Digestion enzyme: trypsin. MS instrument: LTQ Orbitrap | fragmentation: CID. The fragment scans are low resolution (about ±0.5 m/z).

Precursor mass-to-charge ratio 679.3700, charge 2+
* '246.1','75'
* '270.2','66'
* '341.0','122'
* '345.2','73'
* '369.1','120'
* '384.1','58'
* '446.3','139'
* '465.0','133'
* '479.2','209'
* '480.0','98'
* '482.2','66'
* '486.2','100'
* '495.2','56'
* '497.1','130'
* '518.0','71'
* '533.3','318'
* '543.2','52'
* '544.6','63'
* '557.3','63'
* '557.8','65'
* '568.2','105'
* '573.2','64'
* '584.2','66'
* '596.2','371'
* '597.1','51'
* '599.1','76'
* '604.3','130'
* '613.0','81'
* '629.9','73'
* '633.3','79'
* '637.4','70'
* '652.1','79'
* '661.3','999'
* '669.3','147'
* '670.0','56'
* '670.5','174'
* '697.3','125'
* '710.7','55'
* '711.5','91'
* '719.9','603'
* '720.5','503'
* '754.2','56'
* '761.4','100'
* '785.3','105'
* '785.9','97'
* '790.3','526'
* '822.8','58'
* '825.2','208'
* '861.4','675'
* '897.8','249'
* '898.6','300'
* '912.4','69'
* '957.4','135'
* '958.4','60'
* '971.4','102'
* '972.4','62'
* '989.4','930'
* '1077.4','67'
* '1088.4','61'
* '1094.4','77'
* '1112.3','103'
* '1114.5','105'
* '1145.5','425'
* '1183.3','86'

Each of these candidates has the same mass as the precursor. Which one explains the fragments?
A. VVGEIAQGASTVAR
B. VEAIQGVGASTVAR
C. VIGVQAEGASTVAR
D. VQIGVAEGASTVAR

Best fit: C
The matched b and y ions number 13 for A, 13 for B, 25 for C and 18 for D.

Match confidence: highly likely, 90%
Peak labels: 246.1 -> y2, 345.2 -> y3, 446.3 -> y4, 533.3 -> y5, 604.3 -> y6, 661.3 -> y7, 790.3 -> y8, 861.4 -> y9, 989.4 -> y10, 495.2 -> y10(2+), 1088.4 -> y11, 544.6 -> y11(2+), 1145.5 -> y12, 573.2 -> y12(2+), 629.9 -> y13(2+), 270.2 -> b3, 369.1 -> b4, 497.1 -> b5, 568.2 -> b6, 697.3 -> b7, 912.4 -> b10, 971.4 -> y10-H2O, 486.2 -> y10-H2O(2+), 479.2 -> b5-H2O, 669.3 -> a7, 670.5 -> prec-H2O(2+)